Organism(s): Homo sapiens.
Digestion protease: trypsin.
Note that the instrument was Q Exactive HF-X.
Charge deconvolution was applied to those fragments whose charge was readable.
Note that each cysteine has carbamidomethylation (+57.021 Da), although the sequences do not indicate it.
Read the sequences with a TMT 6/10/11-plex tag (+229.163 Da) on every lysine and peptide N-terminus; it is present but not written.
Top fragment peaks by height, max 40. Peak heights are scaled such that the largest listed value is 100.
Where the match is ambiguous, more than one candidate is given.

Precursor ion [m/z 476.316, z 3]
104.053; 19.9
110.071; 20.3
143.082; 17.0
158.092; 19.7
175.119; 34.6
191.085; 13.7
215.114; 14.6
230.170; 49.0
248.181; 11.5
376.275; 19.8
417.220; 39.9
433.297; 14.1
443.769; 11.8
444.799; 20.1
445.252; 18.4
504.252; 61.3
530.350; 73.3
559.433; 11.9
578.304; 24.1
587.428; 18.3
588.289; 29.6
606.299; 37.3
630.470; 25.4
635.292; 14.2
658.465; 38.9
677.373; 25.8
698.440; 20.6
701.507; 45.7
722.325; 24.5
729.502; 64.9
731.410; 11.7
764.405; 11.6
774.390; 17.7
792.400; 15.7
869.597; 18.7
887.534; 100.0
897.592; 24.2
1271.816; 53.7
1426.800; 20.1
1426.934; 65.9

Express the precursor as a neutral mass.
The expression (m/z − 1.00728) × 3 evaluates to 1425.926 Da.

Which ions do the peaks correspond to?
mz,ion
376.28,y1 +K
433.30,y2 +G
530.35,y3 +P
698.44,y5 +PA
587.43,b1 +K
658.47,b2 +A
729.50,b3 +A
897.59,b5 +PA
559.43,a1
630.47,a2
701.51,a3
869.60,a5
1426.93,precursor
230.17,tag ion

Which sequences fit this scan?
KAAPAPGK
Assignment confidence: 0.99
Not ruled out: none found